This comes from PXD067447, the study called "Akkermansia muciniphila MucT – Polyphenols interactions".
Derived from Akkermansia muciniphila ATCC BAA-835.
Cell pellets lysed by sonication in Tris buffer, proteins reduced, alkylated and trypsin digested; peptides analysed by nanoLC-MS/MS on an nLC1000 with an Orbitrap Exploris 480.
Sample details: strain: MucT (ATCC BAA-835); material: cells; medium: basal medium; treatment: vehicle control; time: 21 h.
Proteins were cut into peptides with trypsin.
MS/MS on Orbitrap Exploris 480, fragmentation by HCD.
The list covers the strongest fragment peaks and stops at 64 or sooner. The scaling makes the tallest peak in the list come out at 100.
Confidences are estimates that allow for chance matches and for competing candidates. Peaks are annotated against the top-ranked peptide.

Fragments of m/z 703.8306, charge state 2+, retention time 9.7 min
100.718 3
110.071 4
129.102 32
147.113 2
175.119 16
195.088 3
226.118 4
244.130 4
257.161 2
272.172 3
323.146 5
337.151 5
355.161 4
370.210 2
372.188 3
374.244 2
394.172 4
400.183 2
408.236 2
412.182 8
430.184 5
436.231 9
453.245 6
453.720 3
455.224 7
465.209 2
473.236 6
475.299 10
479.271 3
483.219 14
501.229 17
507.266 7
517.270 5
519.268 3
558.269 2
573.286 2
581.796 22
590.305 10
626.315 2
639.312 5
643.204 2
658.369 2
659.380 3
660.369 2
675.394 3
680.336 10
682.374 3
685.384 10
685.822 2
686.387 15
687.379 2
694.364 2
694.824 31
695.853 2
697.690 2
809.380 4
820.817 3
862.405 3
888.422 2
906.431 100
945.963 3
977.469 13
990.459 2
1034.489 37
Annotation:
- 175.119: y(1)
- 226.118: internal GAP
- 244.130: internal DK
- 257.161: internal KGA
- 272.172: y(2)
- 355.161: b(3)-H2O
- 372.188: internal DKGA
- 412.182: b(4)-H2O
- 453.720: y(8) 2+
- 473.236: a(5)
- 483.219: b(5)-H2O
- 501.229: b(5)
- 517.270: y(5)
- 573.286: y(11)-NH3 2+
- 581.796: y(11) 2+
- 639.312: y(12) 2+
- 680.336: y(6)
- 694.824: p-H2O 2+
- 809.380: y(7)
- 888.422: y(8)-H2O
- 906.431: y(8)
- 977.469: y(9)
- 1034.489: y(10)
Hits:
* EDKGAPEYSGTPR (confidence 0.99)
Modifications: none
Calculated monoisotopic mass: 1405.6474 Da
Mass error: -0.5 ppm
Share of listed intensity explained: 62%
Stretches of unproven order: S9-T11